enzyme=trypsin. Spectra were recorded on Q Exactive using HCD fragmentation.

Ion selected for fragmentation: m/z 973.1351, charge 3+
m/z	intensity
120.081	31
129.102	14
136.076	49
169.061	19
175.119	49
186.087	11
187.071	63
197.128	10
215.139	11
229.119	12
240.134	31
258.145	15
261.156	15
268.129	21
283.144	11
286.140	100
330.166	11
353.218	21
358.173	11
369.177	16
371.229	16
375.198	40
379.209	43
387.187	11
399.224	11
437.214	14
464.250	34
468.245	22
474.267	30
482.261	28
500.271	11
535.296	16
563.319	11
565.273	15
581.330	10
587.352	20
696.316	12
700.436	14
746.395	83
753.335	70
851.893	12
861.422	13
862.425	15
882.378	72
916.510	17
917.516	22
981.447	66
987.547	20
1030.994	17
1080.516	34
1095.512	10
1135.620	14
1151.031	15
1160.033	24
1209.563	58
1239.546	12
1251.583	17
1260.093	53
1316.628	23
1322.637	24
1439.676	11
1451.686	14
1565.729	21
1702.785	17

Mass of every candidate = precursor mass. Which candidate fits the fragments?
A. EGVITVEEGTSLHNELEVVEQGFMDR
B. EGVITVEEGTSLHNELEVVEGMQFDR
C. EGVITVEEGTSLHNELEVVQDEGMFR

Candidate B. b and y ions matched in the spectrum: 20 for A, 23 for B and 19 for C.

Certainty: firm
Peak assignments:
| m/z | ion |
|---|---|
| 120.081 | imm(F) |
| 169.061 | b2-H2O |
| 175.119 | y1 |
| 187.071 | b2 |
| 197.128 | int IT-H2O |
| 215.139 | int IT |
| 229.119 | int VE |
| 258.145 | a3 |
| 268.129 | b3-H2O |
| 286.140 | b3 |
| 330.166 | int TVE |
| 371.229 | a4 |
| 399.224 | b4 |
| 437.214 | y3 |
| 482.261 | b5-H2O |
| 500.271 | b5 |
| 565.273 | y4 |
| 581.330 | b6-H2O |
| 696.316 | y5 |
| 753.335 | y6 |
| 851.893 | y14++ |
| 882.378 | y7 |
| 981.447 | y8 |
| 1030.994 | y18++ |
| 1080.516 | y9 |
| 1095.512 | y19++ |
| 1151.031 | y20-H2O++ |
| 1160.033 | y20++ |
| 1209.563 | y10 |
| 1251.583 | y22-NH3++ |
| 1260.093 | y22++ |
| 1316.628 | y23++ |
| 1322.637 | y11 |
| 1451.686 | y12 |
| 1565.729 | y13 |
| 1702.785 | y14 |